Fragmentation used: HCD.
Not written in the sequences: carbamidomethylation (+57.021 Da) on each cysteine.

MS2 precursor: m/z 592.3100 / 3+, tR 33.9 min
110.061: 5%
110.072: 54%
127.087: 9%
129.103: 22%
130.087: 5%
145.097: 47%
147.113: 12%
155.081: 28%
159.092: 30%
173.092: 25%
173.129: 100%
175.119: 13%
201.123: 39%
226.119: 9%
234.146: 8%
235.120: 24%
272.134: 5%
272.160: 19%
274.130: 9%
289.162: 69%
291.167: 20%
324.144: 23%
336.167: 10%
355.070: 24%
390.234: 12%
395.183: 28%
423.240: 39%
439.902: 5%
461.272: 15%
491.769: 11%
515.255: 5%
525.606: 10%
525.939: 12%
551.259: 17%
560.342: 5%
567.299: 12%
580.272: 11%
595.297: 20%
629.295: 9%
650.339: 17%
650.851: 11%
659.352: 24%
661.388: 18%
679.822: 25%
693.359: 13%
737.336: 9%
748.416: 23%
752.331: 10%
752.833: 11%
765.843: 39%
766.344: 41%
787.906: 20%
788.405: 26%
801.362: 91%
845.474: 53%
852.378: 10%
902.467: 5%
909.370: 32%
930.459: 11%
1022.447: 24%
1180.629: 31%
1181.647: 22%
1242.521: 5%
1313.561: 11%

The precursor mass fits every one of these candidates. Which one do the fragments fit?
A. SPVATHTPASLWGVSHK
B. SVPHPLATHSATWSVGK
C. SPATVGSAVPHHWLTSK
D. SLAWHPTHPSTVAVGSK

SLAWHPTHPSTVAVGSK, labeled D. b and y ions with a match: 1 for A, 3 for B, 2 for C and 19 for D.

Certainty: strong
Peak annotations: [(110.072, "imm(H)"), (129.103, "y1-H2O"), (130.087, "y1-NH3"), (147.113, "y1"), (159.092, "imm(W)"), (173.129, "a2"), (201.123, "b2"), (234.146, "y2"), (235.120, "int(HP)"), (272.160, "b3"), (291.167, "y3"), (324.144, "int(WH)"), (336.167, "int(HPT)"), (390.234, "y4"), (395.183, "int(AWH)"), (423.240, "y9++"), (461.272, "y5"), (491.769, "y10++"), (525.606, "y15+++"), (525.939, "y15+++ iso1"), (560.342, "y6"), (595.297, "b5"), (650.339, "y13-H2O++"), (659.352, "y13++"), (661.388, "y7"), (693.359, "b13++"), (748.416, "y8"), (787.906, "y15++"), (788.405, "y15++ iso1"), (845.474, "y9"), (902.467, "a8"), (930.459, "b8"), (1180.629, "y12")]